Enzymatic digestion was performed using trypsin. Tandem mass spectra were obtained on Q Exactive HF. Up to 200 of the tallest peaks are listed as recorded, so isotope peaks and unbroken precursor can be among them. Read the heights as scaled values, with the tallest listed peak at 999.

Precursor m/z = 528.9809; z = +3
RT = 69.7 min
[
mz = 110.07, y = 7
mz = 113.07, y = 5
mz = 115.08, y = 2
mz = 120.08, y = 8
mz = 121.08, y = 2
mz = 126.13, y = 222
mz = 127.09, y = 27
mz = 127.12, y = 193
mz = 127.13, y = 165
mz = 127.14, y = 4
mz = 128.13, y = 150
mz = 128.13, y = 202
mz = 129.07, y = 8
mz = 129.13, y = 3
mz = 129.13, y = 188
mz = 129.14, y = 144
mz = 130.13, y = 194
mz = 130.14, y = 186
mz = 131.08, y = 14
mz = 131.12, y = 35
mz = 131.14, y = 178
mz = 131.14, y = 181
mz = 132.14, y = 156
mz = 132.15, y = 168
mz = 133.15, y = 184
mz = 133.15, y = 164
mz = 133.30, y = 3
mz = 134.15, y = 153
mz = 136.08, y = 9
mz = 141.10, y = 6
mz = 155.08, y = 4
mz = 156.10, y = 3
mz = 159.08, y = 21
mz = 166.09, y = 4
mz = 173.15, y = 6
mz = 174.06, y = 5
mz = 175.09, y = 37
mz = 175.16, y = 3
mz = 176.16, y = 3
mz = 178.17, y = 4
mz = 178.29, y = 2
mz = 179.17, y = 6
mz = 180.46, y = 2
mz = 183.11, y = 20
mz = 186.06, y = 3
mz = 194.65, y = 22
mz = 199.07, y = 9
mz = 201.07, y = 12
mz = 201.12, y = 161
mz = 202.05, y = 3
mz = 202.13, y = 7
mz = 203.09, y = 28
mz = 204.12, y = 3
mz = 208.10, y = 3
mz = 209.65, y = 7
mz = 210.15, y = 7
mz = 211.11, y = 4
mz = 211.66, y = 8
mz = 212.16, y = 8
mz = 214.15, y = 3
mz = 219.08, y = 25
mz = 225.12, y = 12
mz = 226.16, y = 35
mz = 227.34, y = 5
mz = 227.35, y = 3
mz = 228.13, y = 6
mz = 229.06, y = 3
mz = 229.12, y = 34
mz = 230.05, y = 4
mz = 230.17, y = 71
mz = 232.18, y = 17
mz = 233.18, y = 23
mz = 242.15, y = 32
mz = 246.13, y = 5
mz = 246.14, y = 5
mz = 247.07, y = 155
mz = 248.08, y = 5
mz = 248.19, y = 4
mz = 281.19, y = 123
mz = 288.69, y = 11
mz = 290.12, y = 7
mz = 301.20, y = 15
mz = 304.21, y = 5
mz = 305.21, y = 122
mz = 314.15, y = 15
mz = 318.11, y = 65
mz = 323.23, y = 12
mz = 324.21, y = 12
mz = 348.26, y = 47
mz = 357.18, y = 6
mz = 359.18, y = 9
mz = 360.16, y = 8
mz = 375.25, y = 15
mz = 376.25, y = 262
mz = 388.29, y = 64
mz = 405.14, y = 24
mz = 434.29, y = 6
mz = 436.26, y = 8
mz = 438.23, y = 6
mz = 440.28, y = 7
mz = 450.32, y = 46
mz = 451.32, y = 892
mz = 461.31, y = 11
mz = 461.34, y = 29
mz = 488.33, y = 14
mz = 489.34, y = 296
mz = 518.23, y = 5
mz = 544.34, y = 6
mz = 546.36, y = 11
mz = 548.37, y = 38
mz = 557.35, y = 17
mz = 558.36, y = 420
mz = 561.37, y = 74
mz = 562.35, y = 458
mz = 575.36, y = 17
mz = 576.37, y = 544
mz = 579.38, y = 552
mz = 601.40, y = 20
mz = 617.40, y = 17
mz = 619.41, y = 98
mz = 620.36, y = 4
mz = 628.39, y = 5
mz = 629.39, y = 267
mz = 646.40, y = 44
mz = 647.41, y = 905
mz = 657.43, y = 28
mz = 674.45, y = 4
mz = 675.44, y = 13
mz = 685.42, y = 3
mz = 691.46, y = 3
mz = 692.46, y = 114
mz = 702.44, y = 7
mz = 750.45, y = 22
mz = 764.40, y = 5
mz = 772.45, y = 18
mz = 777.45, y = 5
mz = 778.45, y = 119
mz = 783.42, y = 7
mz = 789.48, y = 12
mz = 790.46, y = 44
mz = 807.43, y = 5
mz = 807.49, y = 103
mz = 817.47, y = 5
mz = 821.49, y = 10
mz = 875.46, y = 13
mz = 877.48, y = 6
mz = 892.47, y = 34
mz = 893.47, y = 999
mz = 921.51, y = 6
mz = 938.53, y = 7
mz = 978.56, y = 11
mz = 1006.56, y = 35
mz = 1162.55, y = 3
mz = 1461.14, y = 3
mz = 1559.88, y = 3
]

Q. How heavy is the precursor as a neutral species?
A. 1583.921 Da. Working: subtract the proton mass 1.00728 from the m/z, then multiply by 3.

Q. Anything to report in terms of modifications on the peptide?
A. Yes, it carries a TMTpro tag on the N-terminus and a TMTpro tag on K9.

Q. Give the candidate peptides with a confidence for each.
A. (+304.21)-ALSAMDLQK(+304.21)
Conf.: high, 99%
Alternatives: none

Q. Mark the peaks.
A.
y1	451.32
y1(2+)	226.16
y2	579.38
y3	692.46
y4	807.49
y5	938.53
b1	376.25
b2	489.34
b3	576.37
b4	647.41
b5	778.45
b6	893.47
b7	1006.56
y1-NH3	434.29
y2-H2O	561.37
y2-NH3	562.35
y3-H2O	674.45
y3-NH3	675.44
y4-H2O	789.48
y4-NH3	790.46
y5-NH3	921.51
b3-H2O	558.36
b4-H2O	629.39
b6-H2O	875.46
a1	348.26
a2	461.34
a3	548.37
a4	619.41
a5	750.45
a7	978.56
SA-CO internal	131.08
SA internal	159.08
AM-CO internal	175.09
LS-H2O internal	183.11
LS internal	201.12
AM internal	203.09
LQ-CO internal	214.15
MD-CO internal	219.08
DL internal	229.12
LQ internal	242.15
MD internal	247.07
SAM internal	290.12
AMD internal	318.11
DLQ internal	357.18
MDL internal	360.16
SAMD internal	405.14
intact tag	305.21
reporter ion	126.13
reporter ion	127.12
reporter ion	127.13
reporter ion	127.14
reporter ion	128.13
reporter ion	128.13
reporter ion	129.13
reporter ion	129.13
reporter ion	129.14
reporter ion	130.13
reporter ion	130.14
reporter ion	131.14
reporter ion	131.14
reporter ion	132.14
reporter ion	132.15
reporter ion	133.15
reporter ion	133.15
reporter ion	134.15
LS internal 13C	202.13
MD internal 13C	248.08

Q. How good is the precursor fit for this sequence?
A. Calc. m/z 528.9807, error +0.4 ppm.

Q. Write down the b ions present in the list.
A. b1, b2, b3, b4, b5, b6 and b7.